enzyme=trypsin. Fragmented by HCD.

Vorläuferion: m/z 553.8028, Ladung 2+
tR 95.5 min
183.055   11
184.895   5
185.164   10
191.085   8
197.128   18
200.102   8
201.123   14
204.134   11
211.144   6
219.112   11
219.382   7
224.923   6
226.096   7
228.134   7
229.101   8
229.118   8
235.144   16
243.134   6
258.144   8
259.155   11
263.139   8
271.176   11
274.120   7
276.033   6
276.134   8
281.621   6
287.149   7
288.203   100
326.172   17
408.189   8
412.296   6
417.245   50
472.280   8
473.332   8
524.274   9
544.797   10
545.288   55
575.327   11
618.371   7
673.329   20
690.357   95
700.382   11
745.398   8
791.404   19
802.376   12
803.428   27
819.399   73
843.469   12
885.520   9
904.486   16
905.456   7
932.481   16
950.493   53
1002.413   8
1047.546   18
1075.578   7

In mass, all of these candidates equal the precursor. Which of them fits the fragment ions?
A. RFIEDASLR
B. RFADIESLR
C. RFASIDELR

RFASIDELR, choice C. Matched b and y ions stand at 5 for A, 5 for B and 8 for C.

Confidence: 99%
Assignments: y2 at 288.20, b6 at 690.36, b7 at 819.40, precursor-NH3^2 at 545.29, y8 at 950.49, y3 at 417.25, y7 at 803.43, b6-NH3 at 673.33, a7 at 791.40, a8 at 904.49, b8 at 932.48, internal SI at 201.12, b7-NH3 at 802.38, internal FA at 219.11, y2-NH3 at 271.18, b5 at 575.33, precursor-H2O^2 at 544.80, internal ID at 229.12, b2-NH3 at 287.15, internal EL at 243.13